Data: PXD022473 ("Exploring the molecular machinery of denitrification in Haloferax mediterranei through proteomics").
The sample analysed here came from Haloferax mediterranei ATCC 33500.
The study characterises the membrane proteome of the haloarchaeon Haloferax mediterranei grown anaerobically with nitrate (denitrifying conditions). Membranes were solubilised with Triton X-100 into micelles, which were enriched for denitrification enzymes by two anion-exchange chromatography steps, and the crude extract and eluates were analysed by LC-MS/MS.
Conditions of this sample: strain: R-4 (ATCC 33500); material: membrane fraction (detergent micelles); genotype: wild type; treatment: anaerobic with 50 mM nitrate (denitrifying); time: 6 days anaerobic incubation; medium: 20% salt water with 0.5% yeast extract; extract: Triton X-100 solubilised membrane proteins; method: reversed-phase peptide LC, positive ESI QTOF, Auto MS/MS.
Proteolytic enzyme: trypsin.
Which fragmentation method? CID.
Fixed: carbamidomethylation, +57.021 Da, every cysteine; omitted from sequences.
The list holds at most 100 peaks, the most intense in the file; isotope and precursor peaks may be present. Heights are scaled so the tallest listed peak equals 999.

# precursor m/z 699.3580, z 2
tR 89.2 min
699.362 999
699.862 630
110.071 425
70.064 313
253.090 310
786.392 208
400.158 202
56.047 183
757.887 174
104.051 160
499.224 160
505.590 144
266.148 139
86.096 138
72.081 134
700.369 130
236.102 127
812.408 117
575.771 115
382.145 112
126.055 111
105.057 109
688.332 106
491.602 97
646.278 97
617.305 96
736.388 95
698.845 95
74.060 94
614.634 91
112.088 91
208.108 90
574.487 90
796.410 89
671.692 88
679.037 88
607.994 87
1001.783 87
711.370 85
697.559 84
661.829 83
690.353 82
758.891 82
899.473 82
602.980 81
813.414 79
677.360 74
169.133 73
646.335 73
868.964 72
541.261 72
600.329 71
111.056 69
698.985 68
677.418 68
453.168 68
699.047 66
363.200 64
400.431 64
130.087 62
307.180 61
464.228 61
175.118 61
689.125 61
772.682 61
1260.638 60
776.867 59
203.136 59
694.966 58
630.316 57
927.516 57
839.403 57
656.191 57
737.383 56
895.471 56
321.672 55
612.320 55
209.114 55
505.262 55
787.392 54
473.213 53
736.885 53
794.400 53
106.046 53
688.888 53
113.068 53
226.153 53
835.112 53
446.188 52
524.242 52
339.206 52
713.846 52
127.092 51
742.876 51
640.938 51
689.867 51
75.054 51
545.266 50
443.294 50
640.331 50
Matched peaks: y1 +R at 175.118 | y6 at 786.392 | y7 +I at 899.473 | y10 +DFV at 1260.638 | b2 +HD at 253.090 | b3 +F at 400.158 | b4 +V at 499.224 | b5 +I at 612.320 | b3-H2O at 382.145 | precursor-H2O++ at 690.353 | imm. P at 70.064 | imm. V at 72.081 | imm. L/I at 86.096 | imm. H at 110.071 | imm. R-NH3 at 112.088 | y6 M+1 at 787.392
First choice: HDFVIPFGFYR - 0.99
Error: +6.2 ppm
Intensity explained: 24%
From protein: Methyltransferase domain-containing protein (C439_06805, M0J3F6)
Taxon: Haloferax mediterranei
Observed mass: 1396.701 Da